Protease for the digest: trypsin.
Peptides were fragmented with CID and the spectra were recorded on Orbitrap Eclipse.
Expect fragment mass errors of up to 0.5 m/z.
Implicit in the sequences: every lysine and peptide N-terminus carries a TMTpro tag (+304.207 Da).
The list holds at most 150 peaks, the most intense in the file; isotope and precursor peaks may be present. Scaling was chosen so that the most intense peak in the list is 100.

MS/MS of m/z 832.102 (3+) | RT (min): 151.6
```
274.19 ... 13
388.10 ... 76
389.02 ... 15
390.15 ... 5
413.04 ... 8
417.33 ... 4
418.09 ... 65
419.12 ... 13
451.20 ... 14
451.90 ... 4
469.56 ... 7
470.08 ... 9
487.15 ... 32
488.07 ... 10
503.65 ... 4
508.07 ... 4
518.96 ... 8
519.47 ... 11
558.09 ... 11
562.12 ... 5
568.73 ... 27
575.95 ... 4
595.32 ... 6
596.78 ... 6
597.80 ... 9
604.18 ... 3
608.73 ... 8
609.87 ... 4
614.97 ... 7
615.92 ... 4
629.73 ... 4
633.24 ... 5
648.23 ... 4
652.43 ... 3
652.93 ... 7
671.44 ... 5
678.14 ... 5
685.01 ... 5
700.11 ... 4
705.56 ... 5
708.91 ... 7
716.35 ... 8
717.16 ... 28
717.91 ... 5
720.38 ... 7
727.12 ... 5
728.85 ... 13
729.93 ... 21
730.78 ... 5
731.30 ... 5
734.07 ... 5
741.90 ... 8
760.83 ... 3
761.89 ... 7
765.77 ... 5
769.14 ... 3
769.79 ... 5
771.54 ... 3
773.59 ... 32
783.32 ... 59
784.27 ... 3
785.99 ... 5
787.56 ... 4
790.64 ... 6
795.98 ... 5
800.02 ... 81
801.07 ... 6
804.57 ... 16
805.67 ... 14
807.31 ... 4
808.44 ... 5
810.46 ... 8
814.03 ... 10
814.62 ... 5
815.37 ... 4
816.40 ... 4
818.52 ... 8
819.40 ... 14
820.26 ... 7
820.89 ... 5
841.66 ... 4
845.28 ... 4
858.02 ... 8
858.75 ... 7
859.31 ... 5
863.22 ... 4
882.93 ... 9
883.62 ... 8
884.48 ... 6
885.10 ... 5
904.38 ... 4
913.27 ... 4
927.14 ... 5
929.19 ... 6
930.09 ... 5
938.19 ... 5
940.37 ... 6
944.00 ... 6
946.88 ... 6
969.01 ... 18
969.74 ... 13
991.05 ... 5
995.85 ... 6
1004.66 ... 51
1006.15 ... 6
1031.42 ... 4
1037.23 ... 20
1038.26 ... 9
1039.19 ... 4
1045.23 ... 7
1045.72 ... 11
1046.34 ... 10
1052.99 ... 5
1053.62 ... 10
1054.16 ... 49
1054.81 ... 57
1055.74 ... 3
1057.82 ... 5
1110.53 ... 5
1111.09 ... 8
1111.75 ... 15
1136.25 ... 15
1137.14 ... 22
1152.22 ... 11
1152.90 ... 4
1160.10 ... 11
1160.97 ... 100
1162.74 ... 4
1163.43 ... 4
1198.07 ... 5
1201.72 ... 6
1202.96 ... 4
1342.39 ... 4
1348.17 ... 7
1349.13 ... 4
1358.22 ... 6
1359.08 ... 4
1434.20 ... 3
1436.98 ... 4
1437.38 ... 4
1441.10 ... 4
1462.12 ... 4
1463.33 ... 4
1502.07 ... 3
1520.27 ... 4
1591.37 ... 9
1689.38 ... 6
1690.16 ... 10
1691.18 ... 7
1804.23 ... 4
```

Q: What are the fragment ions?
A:
274.19 y2
388.10 y3
389.02 y3 isotope
413.04 b4 2+
418.09 b1
419.12 b1 isotope
470.08 y4-NH3
487.15 y4
488.07 y4 isotope
558.09 y5
568.73 b7 2+
678.14 b3
783.32 b11 2+
807.31 b4-H2O
819.40 b12 2+
883.62 b13 2+
929.19 y9
969.01 b15 2+
1004.66 b16 2+
1037.23 b6
1038.26 b6 isotope
1054.16 b17 2+
1111.09 b18 2+
1160.97 b19 2+

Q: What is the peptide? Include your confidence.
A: IPYM[Oxidation]LVVGDQEAENGAVNVR (secure, 99%)